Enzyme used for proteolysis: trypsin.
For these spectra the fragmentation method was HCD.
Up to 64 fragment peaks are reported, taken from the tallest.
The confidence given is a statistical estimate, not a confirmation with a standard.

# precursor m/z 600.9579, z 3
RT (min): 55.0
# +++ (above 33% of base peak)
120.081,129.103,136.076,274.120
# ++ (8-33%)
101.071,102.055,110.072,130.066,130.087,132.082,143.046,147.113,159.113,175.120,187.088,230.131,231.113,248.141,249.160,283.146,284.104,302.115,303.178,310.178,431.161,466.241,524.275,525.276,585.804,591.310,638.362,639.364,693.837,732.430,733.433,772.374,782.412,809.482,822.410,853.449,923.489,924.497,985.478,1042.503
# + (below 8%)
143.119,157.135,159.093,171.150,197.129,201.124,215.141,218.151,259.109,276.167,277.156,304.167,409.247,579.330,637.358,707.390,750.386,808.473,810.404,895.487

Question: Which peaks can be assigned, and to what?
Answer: imm Y = 136.076, a2 = 274.120, y9 = 1042.503, y4 = 466.241, b2 = 302.115, y1 = 175.120, imm Q = 101.071, y10++ = 585.804, y8 = 985.478, b2-H2O = 284.104, y7 = 822.410, y3 = 303.178, y12++ = 693.837, y6 = 707.390, y5 = 579.330, y13++ = 750.386, imm W = 159.093

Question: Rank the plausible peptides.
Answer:
1) DWLTDKGYDQLYGAR | firm